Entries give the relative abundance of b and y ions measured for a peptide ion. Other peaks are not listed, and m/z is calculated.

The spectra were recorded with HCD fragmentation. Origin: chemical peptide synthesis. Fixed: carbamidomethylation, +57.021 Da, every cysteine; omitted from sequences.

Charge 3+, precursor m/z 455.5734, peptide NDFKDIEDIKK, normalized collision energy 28
1) 147.113 = 21 "y1"
2) 194.650 = 24 "y3++"
3) 230.077 = 28 "b2"
4) 252.163 = 12 "y4++"
5) 275.208 = 21 "y2"
6) 310.637 = 2 "b5++"
7) 316.684 = 6 "y5++"
8) 373.226 = 24 "y6++"
9) 377.146 = 6 "b3"
10) 388.292 = 24 "y3"
11) 430.740 = 28 "y7++"
12) 489.214 = 4 "b8++"
13) 494.787 = 32 "y8++"
14) 503.319 = 57 "y4"
15) 505.241 = 1 "b4"
16) 568.322 = 100 "y9++"
17) 620.267 = 21 "b5"
18) 625.835 = 95 "y10++"
19) 632.361 = 49 "y5"
20) 733.352 = 9 "b6"
21) 745.445 = 10 "y6"
22) 860.472 = 32 "y7"
23) 977.421 = 5 "b8"
24) 988.567 = 3 "y8"
25) 1090.505 = 1 "b9"
26) 1135.636 = 1 "y9"

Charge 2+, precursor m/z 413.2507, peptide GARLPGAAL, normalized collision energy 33
1) 129.066 = 1 "b2"
2) 132.102 = 59 "y1"
3) 203.139 = 25 "y2"
4) 248.156 = 1 "b5++"
5) 276.666 = 1 "b6++"
6) 285.167 = 15 "b3"
7) 312.185 = 10 "b7++"
8) 347.703 = 3 "b8++"
9) 398.251 = 10 "b4"
10) 428.250 = 2 "y5"
11) 495.304 = 3 "b5"
12) 552.325 = 25 "b6"
13) 623.362 = 100 "b7"
14) 694.399 = 48 "b8"
15) 697.436 = 2 "y7"

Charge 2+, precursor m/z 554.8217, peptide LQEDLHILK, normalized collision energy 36
1) 147.113 = 61 "y1"
2) 242.150 = 57 "b2"
3) 260.197 = 100 "y2"
4) 368.685 = 5 "b6++"
5) 373.281 = 23 "y3"
6) 510.340 = 19 "y4"
7) 623.424 = 9 "y5"
8) 736.362 = 24 "b6"
9) 738.451 = 25 "y6"
10) 867.493 = 70 "y7"
11) 995.552 = 6 "y8"

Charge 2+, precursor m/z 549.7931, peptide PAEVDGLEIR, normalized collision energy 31
1) 169.097 = 100 "b2"
2) 175.119 = 29 "y1"
3) 288.203 = 33 "y2"
4) 298.140 = 80 "b3"
5) 397.208 = 23 "b4"
6) 417.246 = 11 "y3"
7) 512.235 = 16 "b5"
8) 587.351 = 59 "y5"
9) 702.378 = 92 "y6"
10) 801.446 = 63 "y7"
11) 930.489 = 97 "y8"
12) 1001.526 = 90 "y9"

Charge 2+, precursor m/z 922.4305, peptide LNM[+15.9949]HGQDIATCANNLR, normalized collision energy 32
1) 175.119 = 22 "y1"
2) 228.134 = 17 "b2"
3) 288.203 = 5 "y2"
4) 375.170 = 10 "b3"
5) 402.246 = 5 "y3"
6) 512.229 = 5 "b4"
7) 516.289 = 6 "y4"
8) 569.250 = 8 "b5"
9) 587.326 = 11 "y5"
10) 697.309 = 12 "b6"
11) 735.349 = 62 "y13++"
12) 747.357 = 17 "y6"
13) 808.867 = 13 "y14++"
14) 812.336 = 18 "b7"
15) 848.404 = 39 "y7"
16) 865.888 = 12 "y15++"
17) 919.441 = 63 "y8"
18) 925.420 = 10 "b8"
19) 996.457 = 5 "b9"
20) 1032.526 = 43 "y9"
21) 1147.552 = 39 "y10"
22) 1275.611 = 26 "y11"
23) 1332.632 = 100 "y12"

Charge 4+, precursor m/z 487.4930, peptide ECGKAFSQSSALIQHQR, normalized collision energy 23
1) 175.119 = 4 "y1"
2) 284.651 = 2 "y4++"
3) 290.081 = 3 "b2"
4) 303.178 = 4 "y2"
5) 318.182 = 2 "y8+++"
6) 341.193 = 3 "y5++"
7) 347.193 = 4 "y9+++"
8) 389.879 = 4 "y10+++"
9) 397.735 = 7 "y6++"
10) 418.890 = 6 "y11+++"
11) 433.254 = 19 "y7++"
12) 440.236 = 11 "y3"
13) 476.770 = 38 "y8++"
14) 520.286 = 100 "y9++"
15) 534.290 = 5 "y14+++"
16) 553.297 = 42 "y15+++"
17) 568.295 = 15 "y4"
18) 584.315 = 15 "y10++"
19) 606.641 = 9 "y16+++"
20) 627.831 = 17 "y11++"
21) 681.379 = 7 "y5"
22) 701.365 = 5 "y12++"
23) 736.884 = 5 "y13++"
24) 780.334 = 2 "b7"
25) 865.500 = 2 "y7"

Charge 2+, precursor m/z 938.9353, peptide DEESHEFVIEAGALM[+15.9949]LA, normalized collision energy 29
1) 203.139 = 14 "y2"
2) 350.174 = 57 "y3"
3) 463.258 = 14 "y4"
4) 534.296 = 2 "y5"
5) 543.741 = 7 "b9++"
6) 591.317 = 7 "y6"
7) 598.210 = 9 "b5"
8) 608.262 = 33 "b10++"
9) 643.780 = 30 "b11++"
10) 662.354 = 11 "y7"
11) 672.291 = 100 "b12++"
12) 707.810 = 61 "b13++"
13) 727.253 = 27 "b6"
14) 764.352 = 8 "b14++"
15) 791.397 = 5 "y8"
16) 837.869 = 9 "b15++"
17) 874.321 = 35 "b7"
18) 904.481 = 4 "y9"
19) 973.390 = 67 "b8"
20) 1086.474 = 45 "b9"
21) 1215.516 = 25 "b10"
22) 1286.554 = 16 "b11"
23) 1343.575 = 10 "b12"
24) 1414.612 = 21 "b13"

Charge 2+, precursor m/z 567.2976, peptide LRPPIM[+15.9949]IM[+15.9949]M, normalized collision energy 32
1) 150.058 = 16 "y1"
2) 270.192 = 74 "b2"
3) 289.195 = 3 "b5++"
4) 297.094 = 55 "y2"
5) 362.712 = 100 "b6++"
6) 367.245 = 3 "b3"
7) 410.178 = 11 "y3"
8) 419.254 = 29 "b7++"
9) 492.772 = 19 "b8++"
10) 557.213 = 3 "y4"
11) 577.382 = 49 "b5"
12) 724.417 = 94 "b6"
13) 767.350 = 2 "y6"
14) 837.502 = 53 "b7"
15) 864.403 = 43 "y7"
16) 984.537 = 13 "b8"